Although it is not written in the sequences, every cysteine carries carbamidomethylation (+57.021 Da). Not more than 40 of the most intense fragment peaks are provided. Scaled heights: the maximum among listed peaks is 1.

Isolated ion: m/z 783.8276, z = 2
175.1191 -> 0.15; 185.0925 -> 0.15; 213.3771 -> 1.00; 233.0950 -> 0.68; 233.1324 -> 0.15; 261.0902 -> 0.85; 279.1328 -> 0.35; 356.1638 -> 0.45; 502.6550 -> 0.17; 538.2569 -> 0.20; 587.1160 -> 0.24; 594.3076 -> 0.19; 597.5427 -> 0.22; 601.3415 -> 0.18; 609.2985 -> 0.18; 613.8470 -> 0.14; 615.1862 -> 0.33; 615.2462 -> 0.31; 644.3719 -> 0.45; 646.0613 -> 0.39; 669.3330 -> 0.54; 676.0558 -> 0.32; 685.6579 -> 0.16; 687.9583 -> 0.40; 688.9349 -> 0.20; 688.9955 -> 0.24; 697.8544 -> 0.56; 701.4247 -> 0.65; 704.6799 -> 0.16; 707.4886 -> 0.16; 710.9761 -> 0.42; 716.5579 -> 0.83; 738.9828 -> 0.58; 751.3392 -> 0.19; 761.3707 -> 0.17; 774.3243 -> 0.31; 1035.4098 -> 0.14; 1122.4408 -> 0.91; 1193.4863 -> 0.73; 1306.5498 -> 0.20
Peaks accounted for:
y9	1035.4098
y10	1122.4408
y11	1193.4863
b2	261.0902
b3-H2O	356.1638
a2	233.0950
Proposed peptide: EMLASDDEEESSPK [probable, 90%]
Mods: none; Molecular formula: C62H99N15O30S; Calculated mass: 1565.6403 Da; Share of listed intensity explained: 26%; Bond coverage: 4 of 13; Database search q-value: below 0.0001; Species: Mus musculus; Precursor neutral mass: 1565.641 Da

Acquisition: The sample material stems from Mus musculus. Conditions of this sample: material: brain lysate; extract: RNA pulldown eluate (biotin elution). The digesting enzyme was trypsin. Spectrometer: Q Exactive HF.